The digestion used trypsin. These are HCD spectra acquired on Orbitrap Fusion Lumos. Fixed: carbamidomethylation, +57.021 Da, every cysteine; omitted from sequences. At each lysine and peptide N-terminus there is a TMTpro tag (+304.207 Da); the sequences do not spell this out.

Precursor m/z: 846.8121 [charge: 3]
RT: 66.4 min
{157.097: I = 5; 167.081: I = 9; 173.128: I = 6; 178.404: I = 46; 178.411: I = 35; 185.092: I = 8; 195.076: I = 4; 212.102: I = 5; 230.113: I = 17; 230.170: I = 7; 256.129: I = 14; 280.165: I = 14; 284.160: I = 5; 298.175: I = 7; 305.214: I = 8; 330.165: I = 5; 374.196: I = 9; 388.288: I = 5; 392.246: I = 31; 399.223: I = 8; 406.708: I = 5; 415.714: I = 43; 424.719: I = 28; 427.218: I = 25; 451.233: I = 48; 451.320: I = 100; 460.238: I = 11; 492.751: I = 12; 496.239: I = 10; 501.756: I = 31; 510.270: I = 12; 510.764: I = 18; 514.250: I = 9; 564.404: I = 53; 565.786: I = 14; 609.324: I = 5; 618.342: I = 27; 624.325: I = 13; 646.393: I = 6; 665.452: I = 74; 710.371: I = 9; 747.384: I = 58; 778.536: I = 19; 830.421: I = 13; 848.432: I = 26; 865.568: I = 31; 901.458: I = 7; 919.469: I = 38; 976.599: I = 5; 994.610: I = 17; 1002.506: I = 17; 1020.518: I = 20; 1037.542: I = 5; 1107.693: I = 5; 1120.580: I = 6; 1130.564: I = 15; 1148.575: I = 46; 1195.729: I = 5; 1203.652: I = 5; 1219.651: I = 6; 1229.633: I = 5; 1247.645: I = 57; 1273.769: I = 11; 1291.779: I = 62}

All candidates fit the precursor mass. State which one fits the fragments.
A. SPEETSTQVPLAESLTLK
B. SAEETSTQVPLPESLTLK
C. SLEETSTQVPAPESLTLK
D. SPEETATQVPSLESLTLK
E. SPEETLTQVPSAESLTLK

SPEETATQVPSLESLTLK, choice D. Totals of matched b and y ions: 10 for A, 7 for B, 7 for C, 17 for D and 10 for E.

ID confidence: secure
Peaks accounted for:
y1: 451.320
y3: 665.452
y9: 1291.779
b4: 747.384
b9: 1247.645
y2: 564.404
b8: 1148.575
b6: 919.469
b1: 392.246
y5: 865.568
b3: 618.342
b5: 848.432
internal-PSLE: 427.218
b7: 1020.518
y4: 778.536
y6: 994.610
b7-H2O: 1002.506
internal-TQ: 230.113
b8-H2O: 1130.564
internal-PSL-H2O: 280.165
b5-H2O: 830.421
y9-H2O: 1273.769
internal-PS-H2O: 167.081
internal-PSLES: 514.250
internal-PS: 185.092
cleaved tag: 305.214
internal-PSL: 298.175
b6-H2O: 901.458
a9: 1219.651
y9 2+: 646.393
a8: 1120.580
internal-PS-CO: 157.097
y7: 1107.693
y6-H2O: 976.599
internal-SLE: 330.165
internal-VPS: 284.160
internal-TQ-H2O: 212.102
b9-H2O: 1229.633